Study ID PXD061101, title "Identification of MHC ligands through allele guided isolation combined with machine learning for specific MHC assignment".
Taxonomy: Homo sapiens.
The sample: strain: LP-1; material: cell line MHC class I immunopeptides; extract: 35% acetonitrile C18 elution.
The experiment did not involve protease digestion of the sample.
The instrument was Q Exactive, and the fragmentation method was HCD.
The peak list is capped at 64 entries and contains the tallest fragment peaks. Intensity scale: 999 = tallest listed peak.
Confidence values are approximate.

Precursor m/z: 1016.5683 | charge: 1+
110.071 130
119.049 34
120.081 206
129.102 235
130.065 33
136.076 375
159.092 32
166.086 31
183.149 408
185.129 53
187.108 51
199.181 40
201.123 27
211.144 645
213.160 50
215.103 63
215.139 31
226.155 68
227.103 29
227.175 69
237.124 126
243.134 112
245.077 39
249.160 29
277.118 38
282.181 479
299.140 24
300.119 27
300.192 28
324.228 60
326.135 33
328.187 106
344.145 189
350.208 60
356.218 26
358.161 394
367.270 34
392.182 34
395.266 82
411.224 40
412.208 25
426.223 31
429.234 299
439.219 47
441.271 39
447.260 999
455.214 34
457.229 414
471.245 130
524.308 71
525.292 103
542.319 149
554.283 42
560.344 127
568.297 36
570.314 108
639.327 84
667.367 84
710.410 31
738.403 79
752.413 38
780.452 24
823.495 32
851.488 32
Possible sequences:
  LEDVLPLAF | confident, 99%
Modifications: none | Formula: C49H77N9O14 | Monoisotopic mass: 1015.5590 Da | Backbone bonds with an ion: 7 of 8 | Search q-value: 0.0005 | From protein: Heterochromatin protein 1-binding protein 3 (HP1BP3, Q5SSJ5) | Species: Homo sapiens | Neutral mass: 1015.561 Da | Order taken from the database: L1-E2
Annotated peaks: 166.09 = y1 +F | 237.12 = y2 +A | 350.21 = y3 +L | 447.26 = y4 +P | 560.34 = y5 +L | 243.13 = b2 +LE | 358.16 = b3 +D | 457.23 = b4 +V | 570.31 = b5 +L | 667.37 = b6 +P | 780.45 = b7 +L | 851.49 = b8 +A | 439.22 = b4-18 | 215.14 = a2 | 429.23 = a4 | 542.32 = a5 | 823.50 = a8 | 282.18 = internal-PLA | 324.23 = internal-LPL | 326.14 = internal-EDV-18 | 328.19 = internal-DVL | 344.15 = internal-EDV | 395.27 = internal-LPLA | 120.08 = Imm-F